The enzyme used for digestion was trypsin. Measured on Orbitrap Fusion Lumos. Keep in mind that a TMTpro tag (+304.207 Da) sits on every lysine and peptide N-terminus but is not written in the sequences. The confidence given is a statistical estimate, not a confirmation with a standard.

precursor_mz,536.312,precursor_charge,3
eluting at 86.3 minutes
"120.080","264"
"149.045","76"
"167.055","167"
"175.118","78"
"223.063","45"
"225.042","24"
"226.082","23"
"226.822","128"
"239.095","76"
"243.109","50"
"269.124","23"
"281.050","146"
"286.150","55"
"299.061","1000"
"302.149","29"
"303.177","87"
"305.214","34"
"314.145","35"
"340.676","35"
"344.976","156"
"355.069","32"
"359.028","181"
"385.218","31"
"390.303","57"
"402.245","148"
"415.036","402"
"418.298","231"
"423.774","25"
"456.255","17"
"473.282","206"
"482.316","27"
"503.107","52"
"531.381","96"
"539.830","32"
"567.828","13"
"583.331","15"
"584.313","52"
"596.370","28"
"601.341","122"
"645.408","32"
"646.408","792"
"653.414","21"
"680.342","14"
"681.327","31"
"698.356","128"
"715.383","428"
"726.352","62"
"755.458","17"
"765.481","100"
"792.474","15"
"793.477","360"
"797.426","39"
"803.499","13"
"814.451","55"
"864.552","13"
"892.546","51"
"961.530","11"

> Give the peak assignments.
646.408: b3+; 715.383: y6+; 793.477: b4+; 120.080: immonium F; 418.298: b1+; 473.282: y4+; 402.245: y3+; 698.356: y6-NH3+; 601.341: y5+; 765.481: a4+; 531.381: b2+; 303.177: y2+; 175.118: y1+; 390.303: a1+; 814.451: y7+; 286.150: y2-NH3+; 584.313: y5-NH3+; 892.546: b5+; 243.109: internal NQ; 797.426: y7-NH3+; 314.145: internal NQA; 305.214: intact tag; 385.218: y3-NH3+; 456.255: y4-NH3+; 864.552: a5+

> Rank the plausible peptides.
ILDFVNQAVQR - 99%

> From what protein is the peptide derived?
Glutamine-dependent NAD(+) synthetase (nadE, Q6MGT5), residues 22 to 32.

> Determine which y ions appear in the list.
y1, y2, y3, y4, y5, y6 and y7.